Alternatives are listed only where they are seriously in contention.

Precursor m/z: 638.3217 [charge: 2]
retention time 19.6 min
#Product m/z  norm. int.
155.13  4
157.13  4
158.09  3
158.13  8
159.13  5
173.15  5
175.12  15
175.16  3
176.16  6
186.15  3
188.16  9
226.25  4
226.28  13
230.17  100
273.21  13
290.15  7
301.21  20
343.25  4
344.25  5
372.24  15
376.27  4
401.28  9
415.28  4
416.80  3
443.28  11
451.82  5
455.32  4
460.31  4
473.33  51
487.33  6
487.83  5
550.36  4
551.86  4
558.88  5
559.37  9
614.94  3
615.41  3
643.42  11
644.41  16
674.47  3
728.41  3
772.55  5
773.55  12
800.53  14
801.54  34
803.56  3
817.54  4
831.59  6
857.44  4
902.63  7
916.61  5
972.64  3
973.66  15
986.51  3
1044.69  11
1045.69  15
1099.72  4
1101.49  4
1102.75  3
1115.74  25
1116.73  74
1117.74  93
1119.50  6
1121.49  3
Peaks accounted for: {"y1 +R": 175.12, "y2 +D": 290.15, "b1 +(+229.16)-L": 343.25, "b4 +QQE": 728.41, "b5 +E": 857.44, "b6 +E": 986.51, "y1-NH3": 158.09, "tag ion": 230.17}
Peptide candidates: {"(+229.16)-LQQEEEDR": 0.90}
Mods: a TMT 6/10/11-plex tag on the N-terminus
Chemical formula: C49[13C]4H87N14[15N]O21
Calculated monoisotopic mass: 1274.6305 Da
Error: -1.3 ppm
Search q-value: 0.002
Organism: Homo sapiens
Observed mass: 1274.629 Da
Order not shown by the fragments: Q2-E4

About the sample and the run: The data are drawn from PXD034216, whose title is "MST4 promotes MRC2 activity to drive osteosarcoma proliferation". The sample was prepared from Homo sapiens. Conditions of this sample: strain: SaOS-2; material: osteosarcoma cells; tmt mix: MST4 overexpression and empty vector control, three replicates each. Proteolysis was carried out with trypsin. Tandem mass spectra were obtained on Orbitrap Fusion by means of HCD fragmentation.